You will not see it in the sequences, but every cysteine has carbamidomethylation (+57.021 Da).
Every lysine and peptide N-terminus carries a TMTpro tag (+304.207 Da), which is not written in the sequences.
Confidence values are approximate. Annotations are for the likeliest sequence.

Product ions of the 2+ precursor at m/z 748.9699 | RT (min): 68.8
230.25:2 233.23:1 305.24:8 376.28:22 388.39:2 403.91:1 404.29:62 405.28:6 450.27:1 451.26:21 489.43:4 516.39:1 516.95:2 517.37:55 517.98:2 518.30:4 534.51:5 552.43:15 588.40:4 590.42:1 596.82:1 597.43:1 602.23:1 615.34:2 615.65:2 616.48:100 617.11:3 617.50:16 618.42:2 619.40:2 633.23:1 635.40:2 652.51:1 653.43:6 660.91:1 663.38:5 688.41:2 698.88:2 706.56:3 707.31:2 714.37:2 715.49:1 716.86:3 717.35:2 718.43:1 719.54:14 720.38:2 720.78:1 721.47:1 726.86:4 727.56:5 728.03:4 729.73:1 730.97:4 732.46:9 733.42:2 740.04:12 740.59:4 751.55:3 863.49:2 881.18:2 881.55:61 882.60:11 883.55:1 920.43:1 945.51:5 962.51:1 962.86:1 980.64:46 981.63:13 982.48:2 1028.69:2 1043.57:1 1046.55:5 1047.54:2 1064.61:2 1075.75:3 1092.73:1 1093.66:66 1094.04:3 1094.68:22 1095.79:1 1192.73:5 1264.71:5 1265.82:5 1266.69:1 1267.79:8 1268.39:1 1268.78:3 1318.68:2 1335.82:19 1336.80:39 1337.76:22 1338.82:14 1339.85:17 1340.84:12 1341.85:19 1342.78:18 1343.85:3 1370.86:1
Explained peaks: y1 +K = 451.26, y2 +T = 552.43, y3 +T = 653.43, y5 +MP = 881.55, y6 +V = 980.64, y7 +I = 1093.66, b1 +V = 404.29, b2 +I = 517.37, b3 +V = 616.48, b6 +MPT = 945.51, b7 +T = 1046.55, y2-H2O = 534.51, y3-H2O = 635.40, y4-H2O = 732.46, y5-H2O = 863.49, y7-H2O = 1075.75, b7-H2O = 1028.69, a1 = 376.28, a2 = 489.43, a3 = 588.40, a4 = 719.54, precursor-H2O²⁺ = 740.04, b1 isotope = 405.28, y5 isotope = 882.60, y6 isotope = 981.63, b7 isotope = 1047.54
Top candidate: VIVMPTTK (prob. 99%)
Modified residues: only the fixed ones; Calculated mass: 1495.9293 Da; Explained intensity: 61%; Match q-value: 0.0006; Protein match: Isoleucine--tRNA ligase, mitochondrial (IARS2, Q9NSE4); Residues: 977-984; Observed mass: 1495.925 Da; Residues the ladder does not order: M4-P5

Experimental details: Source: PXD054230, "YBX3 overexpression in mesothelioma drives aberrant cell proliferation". The sample derives from Homo sapiens. Conditions of this sample: material: cultured cells; mixed conditions: mesothelioma patient-derived cell lines 7T, 8T, 13T and healthy primary control cells. enzyme=trypsin. Spectra from Orbitrap Fusion Lumos, fragmentation method CID. Low-resolution MS/MS; allow 0.5 m/z on fragment masses.